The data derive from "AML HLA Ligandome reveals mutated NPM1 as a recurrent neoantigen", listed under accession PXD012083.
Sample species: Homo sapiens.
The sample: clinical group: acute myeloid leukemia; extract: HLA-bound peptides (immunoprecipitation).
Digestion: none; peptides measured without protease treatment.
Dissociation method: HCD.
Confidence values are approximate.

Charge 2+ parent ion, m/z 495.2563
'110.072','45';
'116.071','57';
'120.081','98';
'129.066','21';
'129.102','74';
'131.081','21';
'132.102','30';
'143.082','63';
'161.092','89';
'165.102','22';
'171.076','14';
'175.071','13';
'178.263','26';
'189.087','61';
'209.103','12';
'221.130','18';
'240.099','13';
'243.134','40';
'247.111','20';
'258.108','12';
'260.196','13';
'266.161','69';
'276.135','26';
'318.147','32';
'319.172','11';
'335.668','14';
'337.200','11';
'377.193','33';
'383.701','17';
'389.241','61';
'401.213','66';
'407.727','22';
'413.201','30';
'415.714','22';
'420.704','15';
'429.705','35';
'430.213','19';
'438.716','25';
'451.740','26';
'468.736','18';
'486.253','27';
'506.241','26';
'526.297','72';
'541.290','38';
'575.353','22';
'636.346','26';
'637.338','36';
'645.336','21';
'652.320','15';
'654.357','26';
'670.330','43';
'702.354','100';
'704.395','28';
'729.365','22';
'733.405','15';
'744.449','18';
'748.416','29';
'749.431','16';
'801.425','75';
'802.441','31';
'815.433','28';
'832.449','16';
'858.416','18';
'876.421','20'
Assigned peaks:
  110.072 imm H
  120.081 imm F
  132.102 y1
  161.092 a2
  171.076 b2-H2O
  189.087 b2
  243.134 y2-H2O
  266.161 int. HK
  276.135 int. FQ
  318.147 b3-H2O
  319.172 y5-NH3(2+)
  389.241 y3
  401.213 y6(2+)
  420.704 b7-H2O(2+)
  429.705 b7(2+)
  451.740 y7(2+)
  486.253 parent-H2O(2+)
  526.297 y4
  541.290 int. FQHK
  636.346 y5-H2O
  637.338 y5-NH3
  654.357 y5
  729.365 b6
  801.425 y6
  858.416 b7
Top hit: STFQHKEL 99%
Molecular formula: C44H68N12O14 | Error: +0.3 ppm | Matched intensity: 51% | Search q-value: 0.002 | Source protein: Caspase-2 (CASP2, P42575) | Residues: 10-17 | Residues whose order the peaks leave open: none